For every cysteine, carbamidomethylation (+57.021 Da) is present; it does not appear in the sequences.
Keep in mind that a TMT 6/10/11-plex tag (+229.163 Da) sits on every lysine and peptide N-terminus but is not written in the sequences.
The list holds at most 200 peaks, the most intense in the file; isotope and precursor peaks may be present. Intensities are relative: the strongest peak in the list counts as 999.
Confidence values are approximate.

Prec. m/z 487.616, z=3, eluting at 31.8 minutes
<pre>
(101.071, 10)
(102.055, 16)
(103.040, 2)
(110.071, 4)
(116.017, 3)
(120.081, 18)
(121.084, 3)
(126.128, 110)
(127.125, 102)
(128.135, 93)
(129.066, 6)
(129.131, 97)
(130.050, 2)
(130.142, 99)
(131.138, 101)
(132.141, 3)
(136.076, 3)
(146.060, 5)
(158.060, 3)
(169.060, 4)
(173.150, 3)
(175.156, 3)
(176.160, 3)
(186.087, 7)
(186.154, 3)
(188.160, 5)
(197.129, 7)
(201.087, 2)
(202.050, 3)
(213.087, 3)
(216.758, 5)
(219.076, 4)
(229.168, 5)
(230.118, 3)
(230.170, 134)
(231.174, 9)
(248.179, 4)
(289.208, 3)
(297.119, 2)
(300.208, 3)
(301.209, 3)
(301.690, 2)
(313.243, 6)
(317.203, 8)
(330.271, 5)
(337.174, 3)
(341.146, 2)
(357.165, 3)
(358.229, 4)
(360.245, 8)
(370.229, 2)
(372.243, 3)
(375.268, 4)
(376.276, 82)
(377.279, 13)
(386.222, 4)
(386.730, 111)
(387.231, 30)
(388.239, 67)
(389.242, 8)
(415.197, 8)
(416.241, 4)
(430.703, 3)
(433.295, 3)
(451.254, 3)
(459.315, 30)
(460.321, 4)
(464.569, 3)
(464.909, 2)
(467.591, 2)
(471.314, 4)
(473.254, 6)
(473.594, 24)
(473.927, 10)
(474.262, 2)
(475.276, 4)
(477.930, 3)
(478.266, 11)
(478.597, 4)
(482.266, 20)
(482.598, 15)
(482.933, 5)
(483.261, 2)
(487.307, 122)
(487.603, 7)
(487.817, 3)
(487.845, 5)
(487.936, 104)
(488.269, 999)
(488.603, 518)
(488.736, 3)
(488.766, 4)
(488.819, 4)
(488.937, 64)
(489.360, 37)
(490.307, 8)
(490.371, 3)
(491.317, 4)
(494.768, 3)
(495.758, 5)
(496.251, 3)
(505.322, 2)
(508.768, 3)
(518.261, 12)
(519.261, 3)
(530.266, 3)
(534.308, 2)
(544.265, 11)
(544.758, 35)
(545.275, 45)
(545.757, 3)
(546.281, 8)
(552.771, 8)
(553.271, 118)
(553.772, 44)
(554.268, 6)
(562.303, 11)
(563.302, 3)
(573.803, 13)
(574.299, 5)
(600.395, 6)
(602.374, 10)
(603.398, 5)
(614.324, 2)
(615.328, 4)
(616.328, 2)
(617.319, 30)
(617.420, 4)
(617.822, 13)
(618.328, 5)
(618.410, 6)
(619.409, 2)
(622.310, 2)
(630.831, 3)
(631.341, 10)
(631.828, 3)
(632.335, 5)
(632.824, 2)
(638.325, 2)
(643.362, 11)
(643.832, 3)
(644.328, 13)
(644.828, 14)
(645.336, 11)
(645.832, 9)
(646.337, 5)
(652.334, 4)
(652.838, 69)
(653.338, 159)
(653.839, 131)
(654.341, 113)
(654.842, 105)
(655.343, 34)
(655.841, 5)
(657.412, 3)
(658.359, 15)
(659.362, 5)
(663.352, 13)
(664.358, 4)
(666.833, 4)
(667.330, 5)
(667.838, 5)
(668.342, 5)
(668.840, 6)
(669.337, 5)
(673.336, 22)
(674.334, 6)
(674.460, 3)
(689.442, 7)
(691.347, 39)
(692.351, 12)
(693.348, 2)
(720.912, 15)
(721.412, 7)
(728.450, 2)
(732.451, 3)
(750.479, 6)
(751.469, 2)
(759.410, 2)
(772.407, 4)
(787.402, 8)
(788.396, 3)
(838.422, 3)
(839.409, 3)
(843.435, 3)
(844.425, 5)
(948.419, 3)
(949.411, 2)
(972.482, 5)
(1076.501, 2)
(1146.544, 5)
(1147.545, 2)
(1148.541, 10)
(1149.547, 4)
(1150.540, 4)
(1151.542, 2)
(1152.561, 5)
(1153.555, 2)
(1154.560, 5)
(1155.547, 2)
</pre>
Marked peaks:
- y_1 +K, 376.28
- y_2 +L, 489.36
- y_3 +E, 618.41
- y_4 +A, 689.44
- b_2 +DA, 416.24
- b_3 +E, 545.28
- b_4 +Q, 673.34
- b_5 +V, 772.41
- b_6 +A, 843.44
- b_7 +E, 972.48
- y_3-18, 600.40
- a_1, 317.20
- a_2, 388.24
- a_4, 645.34
- immonium Q, 101.07
- immonium E, 102.06
- whole tag, 230.17
- tag reporter, 126.13
- tag reporter, 127.13
- tag reporter, 128.14
- tag reporter, 129.13
- tag reporter, 130.14
- tag reporter, 131.14
- tag reporter M+1, 132.14
- whole tag M+1, 231.17
- y_1 M+1, 377.28
- a_2 M+1, 389.24
- b_3 M+1, 546.28
- y_3 M+1, 619.41
- a_4 M+1, 646.34
- b_4 M+1, 674.33
Sequence: DAEQVAELK
How sure: 0.98
Intensity explained: 24%
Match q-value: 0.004
Protein: General vesicular transport factor p115 (Uso1, P41542)
Protein positions: 783-791
Species: Rattus norvegicus
Order not fixed by the main ion series: D1-A2

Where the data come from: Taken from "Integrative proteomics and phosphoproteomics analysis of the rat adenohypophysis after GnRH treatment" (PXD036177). Species of origin: Rattus norvegicus. Protein cleavage by trypsin. Acquired on Q Exactive HF with HCD.